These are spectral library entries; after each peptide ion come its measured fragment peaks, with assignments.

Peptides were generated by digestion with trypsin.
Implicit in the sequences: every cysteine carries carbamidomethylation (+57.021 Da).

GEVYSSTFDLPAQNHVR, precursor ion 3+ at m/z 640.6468
120.08	6	Imm-F
129.10	6	?
136.08	24	Imm-Y
141.07	8	?
159.08	19	a(2)
173.13	8	?
175.12	7	y(1)
187.07	39	b(2)
187.14	3	?
189.09	3	int. ST
201.12	6	?
223.11	5	int. YS-CO
235.14	9	int. VY-CO
251.10	4	int. YS
258.11	5	?
258.14	5	a(3)
263.10	3	int. FD
263.14	3	int. VY
274.19	4	y(2)
286.14	14	b(3)
364.15	10	int. TFD
364.23	4	?
411.22	16	y(7)++
451.18	6	int. STFD
467.76	4	y(8)++
520.20	4	?
525.29	7	y(4)
538.21	3	?
653.35	4	y(5)
724.38	8	y(6)
733.35	5	?
736.37	3	y(13)++
804.41	5	y(7)-NH3
817.90	5	y(14)++
821.44	100	y(7)
934.52	17	y(8)
988.54	3	?
1049.55	19	y(9)
1066.50	4	?
1196.61	8	y(10)
Estimated probability: 0.99